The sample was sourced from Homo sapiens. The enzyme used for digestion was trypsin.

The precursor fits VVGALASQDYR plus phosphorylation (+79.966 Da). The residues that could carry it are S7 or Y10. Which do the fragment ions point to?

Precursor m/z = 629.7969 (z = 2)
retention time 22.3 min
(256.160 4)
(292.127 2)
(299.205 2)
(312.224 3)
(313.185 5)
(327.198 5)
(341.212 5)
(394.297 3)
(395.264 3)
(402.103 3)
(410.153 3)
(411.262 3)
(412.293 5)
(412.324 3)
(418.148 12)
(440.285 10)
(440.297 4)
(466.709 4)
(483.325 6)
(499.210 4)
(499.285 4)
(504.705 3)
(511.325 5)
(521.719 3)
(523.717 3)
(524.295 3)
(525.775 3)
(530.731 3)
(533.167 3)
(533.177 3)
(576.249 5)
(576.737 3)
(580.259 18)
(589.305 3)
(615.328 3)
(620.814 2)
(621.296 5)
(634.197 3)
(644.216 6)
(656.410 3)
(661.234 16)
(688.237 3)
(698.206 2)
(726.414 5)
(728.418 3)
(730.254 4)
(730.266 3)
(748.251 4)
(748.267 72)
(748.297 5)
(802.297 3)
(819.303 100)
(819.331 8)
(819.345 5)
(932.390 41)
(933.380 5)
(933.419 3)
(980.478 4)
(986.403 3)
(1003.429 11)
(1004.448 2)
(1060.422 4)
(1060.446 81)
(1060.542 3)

Placement on Y10 fits y2 at 418.148, y4 at 661.234 and b8 at 726.414; placement on S7 does not. Y10 is the site: VVGALASQDY[Phospho]R.

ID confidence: 99%
Interpreted peaks: y2 +Y[Phospho]R = 418.148, y3 +D = 533.177, y4 +Q = 661.234, y5 +S = 748.267, y6 +A = 819.303, y6^2+ = 410.153, y7 +L = 932.390, y8 +A = 1003.429, y9 +G = 1060.446, y9^2+ = 530.731, y10^2+ +V = 580.259, b4 = 327.198, b5 +L = 440.285, b6 +A = 511.325, b8 +SQ = 726.414, y4-NH3 = 644.216, y5-H2O = 730.254, y8-NH3 = 986.403, y9-H2O^2+ = 521.719, a5 = 412.293, int(GALA) = 313.185